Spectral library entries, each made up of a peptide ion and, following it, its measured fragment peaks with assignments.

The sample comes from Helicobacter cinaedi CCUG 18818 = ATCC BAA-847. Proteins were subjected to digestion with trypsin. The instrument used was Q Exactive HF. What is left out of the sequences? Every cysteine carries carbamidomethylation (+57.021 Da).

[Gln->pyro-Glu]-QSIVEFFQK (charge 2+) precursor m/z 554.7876
101.072	8	immonium Q
113.795	8	?
114.992	9	?
120.081	84	immonium F
129.102	20	y1-18
130.087	23	y1-17
147.113	29	y1
185.166	16	?
197.128	18	?
201.123	20	internal SI
213.552	31	?
213.576	20	?
215.139	53	?
229.119	43	internal VE
257.161	36	y2-18
258.144	68	y2-17
266.149	20	?
267.150	26	?
275.171	44	y2
276.134	30	internal FQ
277.119	43	internal EF
284.161	23	a3
294.143	23	b3-18
304.018	74	?
312.156	28	b3
376.186	18	internal VEF
383.229	40	a4
387.202	21	?
390.199	17	?
411.223	42	b4
422.240	44	y3
569.304	82	y4
649.392	20	?
680.339	42	y5-18
681.332	24	?
698.351	100	y5
797.421	37	y6
974.787	17	?
Match confidence: 99%

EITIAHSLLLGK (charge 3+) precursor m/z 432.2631
101.071	5	?
102.055	5	a1
110.072	28	immonium H
129.066	32	?
129.102	34	y1-18
130.087	17	y1-17
147.113	22	y1
157.134	5	?
166.062	5	?
169.133	11	?
170.118	7	?
181.108	13	internal AH-28
186.123	13	y2-18
187.108	4	y2-17
187.144	93	?
192.077	10	?
197.129	100	?
199.180	23	internal LL-28
201.124	6	internal SL
204.134	52	y2
209.104	34	internal AH
215.139	72	a2
225.098	7	internal HS
225.124	10	b2-18
227.175	5	internal LL
230.077	11	?
294.180	9	?
296.134	10	internal AHS
304.030	8	?
314.208	15	internal SLL
317.218	26	y3
322.188	6	internal IAH
326.172	13	b3-18
343.163	11	?
375.237	12	y7-18^2
384.242	45	y7^2
391.209	6	?
393.250	8	?
402.243	9	?
409.220	8	internal IAHS
410.757	16	y8-18^2
419.760	46	y8^2
423.233	4	internal TIAH
430.303	14	y4
451.270	7	internal HSLL
476.301	12	y9^2
504.293	6	?
510.272	6	?
522.306	23	?
526.826	10	y10^2
543.385	9	y5
564.351	6	?
605.341	9	?
623.359	8	?
630.419	50	y6
635.386	13	?
636.344	7	?
637.336	26	?
692.410	5	?
718.425	7	?
736.437	6	?
750.424	17	?
767.476	19	y7
838.516	27	y8
Match confidence: 99%

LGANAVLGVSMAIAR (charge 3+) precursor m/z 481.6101
102.055	6	?
102.327	6	?
104.053	10	immonium M
112.076	59	?
120.081	21	?
129.102	12	?
137.060	24	?
143.082	19	?
144.854	7	?
148.285	9	?
150.046	8	?
171.112	10	b2
173.092	17	?
175.106	92	?
175.123	11	?
191.085	16	?
201.087	24	?
214.440	25	?
217.135	8	?
219.080	13	?
219.149	14	?
232.847	8	?
246.157	10	y2
247.145	9	?
274.175	44	?
274.208	9	?
290.118	10	internal SMA
304.017	36	?
330.732	9	?
348.155	22	?
359.239	28	y3
376.187	17	?
410.202	12	b5-17
427.230	23	b5
430.278	75	y4
509.272	12	b6-17
526.297	13	b6
561.318	41	y5
576.268	12	?
583.318	10	?
587.726	10	?
630.692	9	?
648.348	100	y6
690.155	10	?
804.447	44	y8
917.523	18	y9
Match confidence: 99%

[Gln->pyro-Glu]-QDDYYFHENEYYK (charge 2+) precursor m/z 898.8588
110.072	11	immonium H
119.049	4	?
129.103	18	y1-18
130.087	14	y1-17
136.076	100	immonium Y
147.113	21	y1
175.119	4	?
185.129	3	?
186.124	11	?
214.119	3	?
214.911	3	?
251.103	5	?
257.139	3	internal FH-28
267.109	6	internal HE
272.173	7	?
285.135	5	internal FH
292.166	4	y2-18
299.138	7	?
304.025	3	?
310.176	24	y2
342.093	6	b3
373.135	3	internal ENE
407.157	4	internal NEY
459.152	3	?
473.239	7	y3
477.162	27	a4
491.717	7	y7^2
505.156	21	b4
510.192	8	internal HENE
540.231	6	?
565.254	3	y8^2
602.288	3	y4
640.230	3	?
645.261	4	?
646.782	3	y9^2
657.266	6	?
668.218	11	b5
673.261	7	?
676.273	3	?
701.386	4	?
716.324	10	y5
820.320	10	?
836.318	4	?
845.367	14	y6
853.428	3	?
922.443	13	?
924.347	3	a7
952.351	7	b7
955.386	3	?
982.426	25	y7
983.398	17	?
1070.401	13	?
1081.378	9	?
1129.494	16	y8
1195.441	10	b9
1217.477	8	?
1238.568	5	?
1292.539	5	?
1324.477	21	b10
1353.602	3	?
1377.504	3	?
1459.555	3	?
1487.539	6	b11
1583.664	4	?
Match confidence: 99%

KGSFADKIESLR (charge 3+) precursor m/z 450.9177
110.072	14	?
119.049	6	?
120.081	38	immonium F
129.102	67	?
130.087	9	?
131.118	4	?
133.043	9	?
136.076	100	?
147.113	16	?
158.092	5	y1-17
169.097	6	b2-17
175.119	25	y1
183.113	4	internal SL-18
195.088	4	?
199.071	6	?
201.123	6	internal SL
207.113	8	internal SF-28
215.139	6	?
217.134	6	?
226.118	17	?
235.109	5	internal SF
244.130	6	y4-17^2
245.129	5	?
249.159	36	?
256.130	4	b3-17
258.145	4	?
262.086	13	?
274.118	14	?
290.080	15	?
294.181	9	?
296.135	7	?
304.010	8	?
373.230	6	y6^2
375.238	27	y3
389.150	4	?
391.234	33	?
395.206	5	?
414.208	9	?
431.236	8	?
445.242	6	parent-17^3
466.264	6	y8^2
474.239	5	b5-17
486.268	9	y4-18
504.278	79	y4
539.797	6	y9^2
542.268	18	?
570.289	5	?
585.314	8	?
589.267	8	b6-17
602.821	6	y11-18^2
606.289	17	b6
611.825	17	y11^2
617.362	48	y5
627.352	8	?
681.327	7	?
686.364	16	?
701.363	6	?
717.365	4	b7-17
734.381	11	b7
745.456	17	y6
785.432	13	?
860.485	17	y7
914.485	8	y8-17
931.515	14	y8
Match confidence: 99%